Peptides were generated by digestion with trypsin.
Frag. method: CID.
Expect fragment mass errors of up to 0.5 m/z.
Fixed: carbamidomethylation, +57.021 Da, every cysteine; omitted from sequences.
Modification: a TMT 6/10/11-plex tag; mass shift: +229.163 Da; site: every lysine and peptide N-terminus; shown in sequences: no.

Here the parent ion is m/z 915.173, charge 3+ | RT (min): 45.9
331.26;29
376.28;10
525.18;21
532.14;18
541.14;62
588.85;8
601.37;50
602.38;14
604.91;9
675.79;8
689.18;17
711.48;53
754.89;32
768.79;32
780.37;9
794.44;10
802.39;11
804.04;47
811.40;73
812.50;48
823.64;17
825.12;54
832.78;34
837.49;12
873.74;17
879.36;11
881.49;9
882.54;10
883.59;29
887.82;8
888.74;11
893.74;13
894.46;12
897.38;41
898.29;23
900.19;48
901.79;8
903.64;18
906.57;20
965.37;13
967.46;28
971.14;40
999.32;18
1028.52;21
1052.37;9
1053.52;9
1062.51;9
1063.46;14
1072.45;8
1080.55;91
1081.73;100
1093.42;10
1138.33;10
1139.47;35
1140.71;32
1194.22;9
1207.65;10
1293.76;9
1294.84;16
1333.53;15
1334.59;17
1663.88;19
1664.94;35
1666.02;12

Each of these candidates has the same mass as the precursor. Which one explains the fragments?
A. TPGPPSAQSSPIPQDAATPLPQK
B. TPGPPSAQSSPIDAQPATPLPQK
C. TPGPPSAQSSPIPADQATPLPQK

Answer: B, TPGPPSAQSSPIDAQPATPLPQK. Count the b and y ions that match: 10 for A, 14 for B and 10 for C.

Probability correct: 0.99
Marked peaks:
| m/z | ion |
|---|---|
| 376.28 | y(1) |
| 601.37 | y(3) |
| 602.38 | y(3) 13C |
| 604.91 | y(9)(2+) |
| 675.79 | b(12)(2+) |
| 754.89 | y(12)(2+) |
| 768.79 | b(14)(2+) |
| 811.40 | y(5) |
| 812.50 | y(5) 13C |
| 832.78 | b(15)(2+) |
| 837.49 | b(7) or y(14)-H2O(2+) |
| 894.46 | y(6)-H2O |
| 965.37 | b(8) |
| 967.46 | b(18)(2+) |
| 1052.37 | b(9) |
| 1062.51 | y(8)-H2O |
| 1072.45 | b(20)(2+) or y(19)-H2O(2+) |
| 1080.55 | y(8) |
| 1081.73 | y(19)(2+) |
| 1139.47 | b(10) |
| 1663.88 | b(15) |